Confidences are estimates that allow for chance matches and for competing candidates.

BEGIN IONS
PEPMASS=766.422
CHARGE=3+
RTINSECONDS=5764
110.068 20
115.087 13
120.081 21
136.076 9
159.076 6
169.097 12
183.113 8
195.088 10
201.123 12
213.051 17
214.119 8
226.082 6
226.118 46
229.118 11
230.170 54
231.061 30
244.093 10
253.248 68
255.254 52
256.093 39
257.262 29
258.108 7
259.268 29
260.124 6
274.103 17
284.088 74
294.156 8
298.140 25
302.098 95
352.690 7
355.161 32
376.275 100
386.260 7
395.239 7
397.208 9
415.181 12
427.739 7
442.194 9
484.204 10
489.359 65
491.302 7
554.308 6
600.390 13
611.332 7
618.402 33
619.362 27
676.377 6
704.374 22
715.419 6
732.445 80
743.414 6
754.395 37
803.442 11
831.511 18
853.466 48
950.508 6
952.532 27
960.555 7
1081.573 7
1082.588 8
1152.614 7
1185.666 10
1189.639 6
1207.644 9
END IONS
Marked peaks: {"120.08": "imm. F", "230.17": "tag ion", "244.09": "internal GAD", "376.28": "y1", "491.30": "y2", "619.36": "y4", "715.42": "y5-NH3", "732.45": "y5", "754.40": "b4", "853.47": "b5", "952.53": "b6", "1081.57": "b7", "1152.61": "b8"}
First choice: (tmt)-FTFEVVEAVANEIGADK(tmt)
How sure: secure
PTMs: a TMT 6/10/11-plex tag on the N-terminus and a TMT 6/10/11-plex tag on K17 | Calculated mass: 2296.2357 Da | Share of listed intensity explained: 30% | Cleavages seen: 9 of 16 | Protein: 12-oxophytodienoate reductase 11 (OPDAR, Q9AVK9) | Protein positions: 208-224 | Protein's organism: Pisum sativum | Measured neutral mass: 2296.244 Da | Stretches of unproven order: F1-E4, V9-E12, G14-A15

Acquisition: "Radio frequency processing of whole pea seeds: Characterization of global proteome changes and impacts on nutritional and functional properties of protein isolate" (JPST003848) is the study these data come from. Biological source: Lathyrus oleraceus subsp. oleraceus. Conditions of this sample: material: seed protein isolate. Protease used: trypsin. Analysis was carried out on Q Exactive.